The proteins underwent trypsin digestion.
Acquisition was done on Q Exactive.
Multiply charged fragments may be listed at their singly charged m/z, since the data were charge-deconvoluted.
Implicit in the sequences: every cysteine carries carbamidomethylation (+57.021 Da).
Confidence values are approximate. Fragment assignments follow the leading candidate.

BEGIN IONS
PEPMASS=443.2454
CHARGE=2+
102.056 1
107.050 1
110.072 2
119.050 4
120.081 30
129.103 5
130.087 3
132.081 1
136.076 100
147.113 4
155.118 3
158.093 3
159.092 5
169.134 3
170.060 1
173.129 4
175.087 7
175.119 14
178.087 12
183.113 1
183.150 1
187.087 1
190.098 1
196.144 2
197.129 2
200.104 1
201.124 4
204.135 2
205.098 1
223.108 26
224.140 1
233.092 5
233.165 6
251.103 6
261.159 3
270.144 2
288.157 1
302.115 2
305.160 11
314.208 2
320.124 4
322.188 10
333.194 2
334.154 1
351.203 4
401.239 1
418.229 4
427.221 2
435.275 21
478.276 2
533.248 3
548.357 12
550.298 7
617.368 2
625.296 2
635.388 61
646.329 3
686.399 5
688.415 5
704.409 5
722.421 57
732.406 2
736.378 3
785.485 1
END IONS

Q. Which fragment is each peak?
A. 175.12 -> y1, 322.19 -> y2, 435.28 -> y3, 548.36 -> y4, 635.39 -> y5, 722.42 -> y6, 251.10 -> b2, 158.09 -> y1-NH3, 305.16 -> y2-NH3, 704.41 -> y6-H2O, 233.09 -> b2-H2O, 320.12 -> b3-H2O, 223.11 -> a2, 173.13 -> int. SL-CO, 183.11 -> int. SL-H2O, 201.12 -> int. SL, 233.17 -> int. LF-CO, 261.16 -> int. LF, 270.14 -> int. SSL-H2O, 288.16 -> int. SSL, 314.21 -> int. SLL, 401.24 -> int. SSLL, 120.08 -> immonium F, 136.08 -> immonium Y

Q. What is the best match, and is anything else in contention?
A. YSSLLFR
Estimated confidence: 99%

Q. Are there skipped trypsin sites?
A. It has none.

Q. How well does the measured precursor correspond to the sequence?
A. The m/z calculates to 443.2451, so the error is +0.7 ppm.

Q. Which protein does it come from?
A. Malic enzyme (Tb11.02.3120, Q385M4), residues 111 to 117.

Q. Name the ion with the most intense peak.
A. Peak m/z 136.076 -> immonium Y: the immonium ion of tyrosine.